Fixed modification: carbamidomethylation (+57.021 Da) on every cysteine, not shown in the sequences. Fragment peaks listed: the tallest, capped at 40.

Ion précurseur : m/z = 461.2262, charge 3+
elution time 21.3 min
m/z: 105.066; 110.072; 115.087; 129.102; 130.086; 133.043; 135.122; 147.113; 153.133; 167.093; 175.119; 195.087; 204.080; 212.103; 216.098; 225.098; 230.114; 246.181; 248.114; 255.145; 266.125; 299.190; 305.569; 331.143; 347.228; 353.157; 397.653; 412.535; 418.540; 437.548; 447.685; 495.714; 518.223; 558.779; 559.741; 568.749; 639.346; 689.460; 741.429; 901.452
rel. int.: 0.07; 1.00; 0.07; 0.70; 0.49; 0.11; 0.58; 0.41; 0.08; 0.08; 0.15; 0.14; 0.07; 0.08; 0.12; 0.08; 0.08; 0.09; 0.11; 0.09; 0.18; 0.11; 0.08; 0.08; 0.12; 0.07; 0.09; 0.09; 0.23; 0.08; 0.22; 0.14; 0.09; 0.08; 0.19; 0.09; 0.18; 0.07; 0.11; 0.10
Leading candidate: AGHSQCSGHLTVK
Confidence: almost certain, 99%
Modified residues: only the fixed ones | Molecular formula: C56H92N20O19S | Intensity explained: 68% | Bonds covered: 10 of 12 | Protein: Titin (Ttn, A2ASS6) | Residues: 5641-5653 | Taxon: Mus musculus
Assigned peaks:
ion	m/z
y1	147.11
y2	246.18
y3	347.23
y5^2+	299.19
y7	741.43
y8	901.45
y10^2+	558.78
y11^3+	418.54
y12^3+	437.55
b3	266.13
b4	353.16
b10^2+	518.22
b11^2+	568.75
y1-H2O	129.10
y1-NH3	130.09
b3-H2O	248.11
b11-H2O^2+	559.74
int(GH-CO)	167.09
int(GH)	195.09
int(SQ)	216.10
int(HS)	225.10
Imm-H	110.07
Imm-C(cam)	133.04

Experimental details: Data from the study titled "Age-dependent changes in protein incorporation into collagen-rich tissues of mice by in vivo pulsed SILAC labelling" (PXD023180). Material from Mus musculus was analysed. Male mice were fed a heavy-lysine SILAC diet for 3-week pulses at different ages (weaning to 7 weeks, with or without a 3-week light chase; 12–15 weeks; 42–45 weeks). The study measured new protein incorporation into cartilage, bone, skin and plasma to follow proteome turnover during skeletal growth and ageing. Recorded for this sample: treatment: pulsed SILAC heavy lysine diet. The sample was digested using trypsin. Spectra were acquired by HCD fragmentation.